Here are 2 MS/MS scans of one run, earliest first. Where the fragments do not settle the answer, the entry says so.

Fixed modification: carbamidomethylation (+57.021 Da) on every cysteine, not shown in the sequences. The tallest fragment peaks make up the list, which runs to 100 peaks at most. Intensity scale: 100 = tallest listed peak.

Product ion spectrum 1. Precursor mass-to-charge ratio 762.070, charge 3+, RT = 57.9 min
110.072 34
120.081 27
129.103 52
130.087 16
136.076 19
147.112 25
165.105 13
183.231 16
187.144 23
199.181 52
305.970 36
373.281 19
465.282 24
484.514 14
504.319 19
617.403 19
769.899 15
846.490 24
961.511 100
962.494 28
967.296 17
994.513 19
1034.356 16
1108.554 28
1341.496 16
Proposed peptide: no confident match
Observed mass: 2283.188 Da

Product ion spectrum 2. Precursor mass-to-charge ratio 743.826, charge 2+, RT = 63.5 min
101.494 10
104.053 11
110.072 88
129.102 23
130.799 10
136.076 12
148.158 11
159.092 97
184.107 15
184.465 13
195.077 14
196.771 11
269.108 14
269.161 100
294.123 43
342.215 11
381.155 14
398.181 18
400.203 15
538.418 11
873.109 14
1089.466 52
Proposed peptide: not identified
Observed mass: 1485.637 Da

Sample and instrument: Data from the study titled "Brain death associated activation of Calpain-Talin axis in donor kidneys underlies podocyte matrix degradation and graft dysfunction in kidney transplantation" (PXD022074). In terms of species, the sample is from Homo sapiens. The protein sample was treated with trypsin for digestion. Instrument = Q Exactive HF.